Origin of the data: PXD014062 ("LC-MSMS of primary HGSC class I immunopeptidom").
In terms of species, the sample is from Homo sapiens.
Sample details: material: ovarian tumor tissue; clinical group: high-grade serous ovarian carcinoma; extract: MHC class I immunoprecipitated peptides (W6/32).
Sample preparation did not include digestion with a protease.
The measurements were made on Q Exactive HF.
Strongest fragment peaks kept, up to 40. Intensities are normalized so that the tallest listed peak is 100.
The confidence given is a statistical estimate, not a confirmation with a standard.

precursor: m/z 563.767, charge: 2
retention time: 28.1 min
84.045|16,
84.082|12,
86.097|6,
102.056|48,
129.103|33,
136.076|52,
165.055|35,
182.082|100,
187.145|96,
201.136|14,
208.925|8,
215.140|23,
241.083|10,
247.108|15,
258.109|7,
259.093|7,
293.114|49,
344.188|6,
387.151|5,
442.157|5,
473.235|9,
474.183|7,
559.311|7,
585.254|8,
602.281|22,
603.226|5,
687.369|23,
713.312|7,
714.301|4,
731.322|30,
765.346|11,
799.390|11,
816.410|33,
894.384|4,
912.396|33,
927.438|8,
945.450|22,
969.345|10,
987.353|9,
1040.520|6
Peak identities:
  84.045 immonium E-H2O
  84.082 immonium K-NH3
  86.097 immonium L/I
  102.056 immonium E
  136.076 immonium Y
  182.082 y1
  187.145 a2
  215.140 b2
  241.083 internal EE-H2O
  258.109 internal EQ
  259.093 internal EE
  293.114 y2-H2O
  344.188 b6^2
  387.151 internal EQE
  473.235 b8^2
  474.183 internal SEQE
  559.311 b5
  687.369 b6
  799.390 b7-NH3
  816.410 b7
  894.384 y7-H2O
  912.396 y7
  927.438 b8-H2O
  945.450 b8
ID: TLKSEQEEY (99%)
PTMs: none
Molecular formula: C48H75N11O20
Calculated monoisotopic mass: 1125.5190 Da
Matched intensity: 73%
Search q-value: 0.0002
Order taken from the database: T1-L2, K3-E5